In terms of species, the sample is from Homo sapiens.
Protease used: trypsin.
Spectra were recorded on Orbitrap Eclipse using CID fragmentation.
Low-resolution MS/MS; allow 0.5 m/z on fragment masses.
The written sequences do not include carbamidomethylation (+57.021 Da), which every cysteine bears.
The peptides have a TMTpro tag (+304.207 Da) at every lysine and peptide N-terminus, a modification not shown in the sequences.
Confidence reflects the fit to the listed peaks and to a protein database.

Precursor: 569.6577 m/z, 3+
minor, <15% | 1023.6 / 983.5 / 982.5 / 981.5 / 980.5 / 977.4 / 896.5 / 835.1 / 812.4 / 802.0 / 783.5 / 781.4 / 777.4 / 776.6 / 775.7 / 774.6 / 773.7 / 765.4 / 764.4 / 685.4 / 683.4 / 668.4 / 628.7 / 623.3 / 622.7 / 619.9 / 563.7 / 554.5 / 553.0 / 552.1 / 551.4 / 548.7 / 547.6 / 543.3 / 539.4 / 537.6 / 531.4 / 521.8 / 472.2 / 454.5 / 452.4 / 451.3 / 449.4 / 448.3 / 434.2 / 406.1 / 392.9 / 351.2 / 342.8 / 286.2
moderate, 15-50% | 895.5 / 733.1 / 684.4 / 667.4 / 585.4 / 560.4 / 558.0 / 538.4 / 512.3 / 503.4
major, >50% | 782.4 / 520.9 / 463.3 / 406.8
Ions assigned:
286.2 → b2 2+
342.8 → b3 2+
406.8 → b4 2+
434.2 → b1
448.3 → y5 2+
451.3 → y1
452.4 → y1 M+1
463.3 → b5 2+
503.4 → y6-H2O 2+
520.9 → b6 2+
538.4 → y2
539.4 → y2 M+1
543.3 → a2
563.7 → prec-H2O 3+
585.4 → b7 2+
667.4 → y3
668.4 → y3 M+1
684.4 → b3
685.4 → b3 M+1
764.4 → y4-H2O
765.4 → y4-NH3
782.4 → y4
783.5 → y4 M+1
812.4 → b4
895.5 → y5
896.5 → y5 M+1
1023.6 → y6
Assignment: EHIQLN(deam)ESK
Conf.: near certain, 99%
Precursor error: +1.0 ppm; Backbone bonds with an ion: 8 of 8; Protein match: Glycogen debranching enzyme (AGL, P35573); Taxon: Homo sapiens